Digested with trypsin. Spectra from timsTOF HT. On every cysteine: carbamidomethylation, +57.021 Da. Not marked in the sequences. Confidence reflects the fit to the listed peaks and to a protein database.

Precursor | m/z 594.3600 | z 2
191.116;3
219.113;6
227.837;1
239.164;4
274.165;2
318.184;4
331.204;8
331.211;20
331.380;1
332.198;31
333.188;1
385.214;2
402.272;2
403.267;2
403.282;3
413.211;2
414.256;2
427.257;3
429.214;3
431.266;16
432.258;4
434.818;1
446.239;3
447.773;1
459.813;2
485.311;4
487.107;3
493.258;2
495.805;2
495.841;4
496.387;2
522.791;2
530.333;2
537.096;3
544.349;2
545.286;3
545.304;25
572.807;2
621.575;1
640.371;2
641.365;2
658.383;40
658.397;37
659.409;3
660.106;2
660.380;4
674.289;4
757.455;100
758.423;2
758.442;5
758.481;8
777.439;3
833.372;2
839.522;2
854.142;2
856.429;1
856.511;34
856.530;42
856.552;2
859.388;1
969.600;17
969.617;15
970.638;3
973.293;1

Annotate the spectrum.
331.211 y3, 446.239 y4, 545.304 y5, 658.383 y6, 757.455 y7, 856.530 y8, 969.617 y9, 485.311 y9^2, 219.113 b2, 332.198 b3, 431.266 b4, 530.333 b5, 429.214 y4-17, 640.371 y6-18, 641.365 y6-17, 191.116 a2, 427.257 internal VIVD

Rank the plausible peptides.
AFIVVIVDGVR 99%

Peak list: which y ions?
y3, y4, y5, y6, y7, y8 and y9.

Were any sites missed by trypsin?
No missed sites.

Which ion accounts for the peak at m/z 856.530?
Peak m/z 856.530 -> y8: the last 8 residues (VVIVDGVR), charge 1+.